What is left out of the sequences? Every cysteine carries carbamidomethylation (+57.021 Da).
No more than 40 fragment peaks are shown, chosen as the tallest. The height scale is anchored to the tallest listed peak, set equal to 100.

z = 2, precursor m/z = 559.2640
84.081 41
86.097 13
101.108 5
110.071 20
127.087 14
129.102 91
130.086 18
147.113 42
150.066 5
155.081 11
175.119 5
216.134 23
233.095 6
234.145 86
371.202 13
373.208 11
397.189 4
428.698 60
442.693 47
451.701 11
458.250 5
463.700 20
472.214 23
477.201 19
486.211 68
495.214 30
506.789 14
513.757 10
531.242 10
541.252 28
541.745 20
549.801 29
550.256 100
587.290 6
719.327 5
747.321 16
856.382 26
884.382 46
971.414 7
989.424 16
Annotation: precursor-H2O 2+ 550.256; y1-H2O 129.102; y2 234.145; b8 2+ 486.211; b7 2+ 442.693; b7 884.382; y1 147.113; imm K-NH3 84.081; a7 856.382; y2-H2O 216.134; imm H 110.071; b8-H2O 2+ 477.201; y1-NH3 130.086; b6 747.321; a2 127.087; y3 371.202; b2 155.081; b8 971.414; b5 587.290; a6 719.327; imm K 101.108; b4 458.250
Best candidate: GPFRECHSK 0.99
Modifications: only the fixed ones
Chemical formula: C47H72N16O14S
Backbone bonds with an ion: 6 of 8
Protein: IgGFc-binding protein (FCGBP, Q9Y6R7)
Position in protein: 1073-1081
Species: Homo sapiens
Precursor neutral mass: 1116.513 Da
Order not shown by the fragments: G1-P2, F3-R4

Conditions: Cleavage enzyme: trypsin.